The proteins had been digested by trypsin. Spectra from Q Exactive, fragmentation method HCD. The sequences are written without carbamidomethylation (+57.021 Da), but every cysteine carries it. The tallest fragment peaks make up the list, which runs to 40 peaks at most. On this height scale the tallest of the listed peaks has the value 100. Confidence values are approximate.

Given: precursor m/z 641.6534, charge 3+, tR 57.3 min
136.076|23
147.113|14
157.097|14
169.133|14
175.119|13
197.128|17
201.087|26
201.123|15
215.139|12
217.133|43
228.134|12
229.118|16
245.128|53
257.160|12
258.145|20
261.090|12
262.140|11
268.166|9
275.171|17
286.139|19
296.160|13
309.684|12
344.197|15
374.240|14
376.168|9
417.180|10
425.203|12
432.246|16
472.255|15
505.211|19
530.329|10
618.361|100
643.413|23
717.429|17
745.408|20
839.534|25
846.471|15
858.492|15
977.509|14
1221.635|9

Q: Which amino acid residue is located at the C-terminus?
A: Lysine, i.e. K.

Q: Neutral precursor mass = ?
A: From (m/z − 1.00728) × 3 we get 1921.938 Da.

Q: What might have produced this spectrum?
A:
* GDMGVEIPFMEVPFVQK	99%

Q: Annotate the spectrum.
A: 147.113 (y1); 275.171 (y2); 374.240 (y3); 618.361 (y5); 309.684 (y5^2+); 717.429 (y6); 846.471 (y7); 977.509 (y8); 1221.635 (y10); 257.160 (y2-H2O); 258.145 (y2-NH3); 286.139 (GVE internal); 344.197 (VPF internal); 376.168 (PFM internal); 417.180 (MGVE internal); 472.255 (PFVQ internal); 505.211 (PFME internal)

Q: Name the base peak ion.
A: The peak at m/z 618.361 is y5: the last 5 residues (PFVQK), charge 1+.

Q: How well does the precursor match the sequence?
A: Compared with the calculated m/z (641.6512), the error amounts to +3.4 ppm.

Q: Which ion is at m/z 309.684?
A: It is y5^2+ at m/z 309.684: the last 5 residues (PFVQK), charge 2+.